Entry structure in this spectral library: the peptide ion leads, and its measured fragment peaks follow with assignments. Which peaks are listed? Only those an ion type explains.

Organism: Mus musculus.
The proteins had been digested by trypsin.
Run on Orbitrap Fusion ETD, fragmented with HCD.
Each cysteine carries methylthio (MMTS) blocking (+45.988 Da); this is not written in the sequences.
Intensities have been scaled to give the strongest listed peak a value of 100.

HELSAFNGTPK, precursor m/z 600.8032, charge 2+
[120.081] 20 F immonium
[129.102] 70 y1-H2O
[130.086] 20 y1-NH3
[147.113] 38 y1
[226.157] 21 y2-H2O
[239.115] 38 a2
[244.167] 100 y2
[249.099] 23 b2-H2O
[267.111] 90 b2
[362.185] 33 b3-H2O
[380.195] 14 b3
[520.255] 11 b5-H2O
[538.264] 14 b5
[591.804] 20 p-H2O^2+
[592.305] 24 p-NH3^2+
[685.339] 14 b6
[803.406] 16 y8-H2O
[821.423] 27 y8
[856.406] 18 b8
[916.494] 38 y9-H2O
[934.510] 68 y9
[939.442] 19 b9-H2O
[957.457] 17 b9
[1045.542] 15 y10-H2O
[1063.557] 38 y10
Conf.: very strong, 99%

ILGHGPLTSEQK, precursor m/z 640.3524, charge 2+
[129.102] 21 y1-H2O
[130.086] 8 y1-NH3
[147.112] 17 y1
[167.092] 17 int(GH-CO)
[195.088] 27 int(GH)
[199.180] 23 a2
[227.175] 8 b2
[252.110] 8 int(GHG)
[257.161] 12 y2-H2O
[258.145] 18 y2-NH3
[275.171] 13 y2
[308.172] 9 int(LGH)
[365.194] 5 int(LGHG)
[386.205] 7 y3-H2O
[393.261] 26 a4
[421.257] 16 b4
[478.278] 13 b5
[491.247] 13 y4
[498.761] 35 y9^2+
[527.272] 33 y10^2+
[574.807] 7 y11-H2O^2+
[575.313] 8 y11-H2O^2+ isotope
[583.814] 27 y11^2+
[592.296] 17 y5
[631.349] 10 p-H2O^2+
[631.849] 12 p-H2O^2+ isotope
[688.414] 8 b7
[771.455] 6 b8-H2O
[789.464] 5 b8
[802.433] 42 y7
[841.451] 7 y8-H2O
[842.434] 8 y8-NH3
[859.456] 100 y8
[987.524] 9 b10-H2O
[996.510] 8 y9
[1005.539] 15 b10
[1053.535] 37 y10
[1133.597] 9 b11
[1166.613] 5 y11
Conf.: very strong, 99%

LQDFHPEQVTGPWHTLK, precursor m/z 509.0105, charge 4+
[120.080] 17 F immonium
[129.102] 29 y1-H2O
[130.086] 26 y1-NH3
[147.113] 34 y1
[225.123] 16 b2-NH3
[242.150] 21 b2
[260.197] 13 y2
[355.161] 51 int(PEQ)
[361.245] 26 y3
[391.222] 31 y6^2+
[400.162] 46 int(DFH)
[419.733] 29 y7^2+
[454.230] 12 int(PEQV)
[470.257] 13 y8^2+
[478.223] 14 int(GPWH)
[480.294] 25 y4-H2O
[498.305] 49 y4
[528.224] 11 int(QDFH)
[684.384] 30 y5
[696.869] 19 y12^2+
[781.438] 52 y6
[820.449] 14 y7-H2O
[838.460] 100 y7
[921.497] 15 y8-H2O
[939.508] 88 y8
[1038.574] 19 y9
Conf.: very strong, 99%

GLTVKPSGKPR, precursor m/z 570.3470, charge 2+
[143.118] 5 a2
[171.112] 7 b2
[175.118] 10 y1
[226.155] 4 int(KP)
[228.172] 5 int(VK)
[244.163] 3 a3
[254.150] 19 b3-H2O
[272.162] 19 b3
[325.224] 6 int(VKP)
[353.219] 10 b4-H2O
[370.207] 3 int(KPSG)
[385.239] 10 y7^2+
[544.326] 3 y5
[561.845] 4 p-NH3^2+
[624.354] 5 y6-NH3
[641.374] 100 y6
[769.470] 26 y7
[868.537] 13 b9
[969.596] 5 y9
Conf.: very strong, 99%

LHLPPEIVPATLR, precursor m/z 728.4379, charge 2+
[175.119] 11 y1
[223.156] 7 a2
[227.103] 3 int(PE)
[251.151] 52 b2
[346.224] 4 b3-H2O
[364.235] 45 b3
[498.299] 5 y9^2+
[546.827] 38 y10^2+
[557.341] 8 y5
[656.409] 4 y6
[769.496] 6 y7
[898.537] 4 y8
[995.592] 18 y9
[1092.644] 100 y10
[1205.731] 17 y11
Conf.: very strong, 99%